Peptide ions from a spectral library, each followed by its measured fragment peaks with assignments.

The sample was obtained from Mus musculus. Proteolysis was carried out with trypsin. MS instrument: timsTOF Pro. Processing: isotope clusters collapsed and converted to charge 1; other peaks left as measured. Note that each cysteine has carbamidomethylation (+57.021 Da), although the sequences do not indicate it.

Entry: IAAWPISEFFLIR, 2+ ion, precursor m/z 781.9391
```text
256.166   5% (b3)
258.124   2% (int AW)
371.205   2%
397.221   3% (int WPI)
414.249   21% (a4)
426.212   2% (int AAWP)
442.244   12% (b4)
468.259   1% (int AWPI)
516.275   2%
539.299   3% (b5)
568.317   1%
588.348   1%
615.964   1%
626.326   2%
648.920   1%
667.334   1%
683.679   1%
689.884   1% (y11^2+)
695.422   6% (y5)
710.375   1%
729.445   1%
749.406   2%
767.389   1%
772.924   4% (parent-H2O^2+)
783.705   2%
784.127   2%
784.416   3%
824.469   3% (y6)
842.964   1%
866.441   2%
881.458   1%
908.462   1%
911.499   7% (y7)
932.509   2%
955.246   1%
1024.577   7% (y8)
1052.445   1%
1074.516   1%
1103.619   2% (y9-H2O)
1114.589   1%
1121.633   100% (y9)
1148.556   2%
1243.627   2%
1247.764   2%
1290.682   5% (y10-NH3)
1307.710   21% (y10)
1310.665   2%
1367.630   1%
1378.665   1%
1379.335   1%
1379.557   1%
1379.780   4%
1381.007   2%
1519.930   1%
1534.826   2%
1538.841   4%
1547.729   3%
1561.776   23%
1572.814   1%
1624.002   1%
1753.673   2%
1783.942   1%
1789.828   2%
1825.844   2%
```
P(correct): 0.99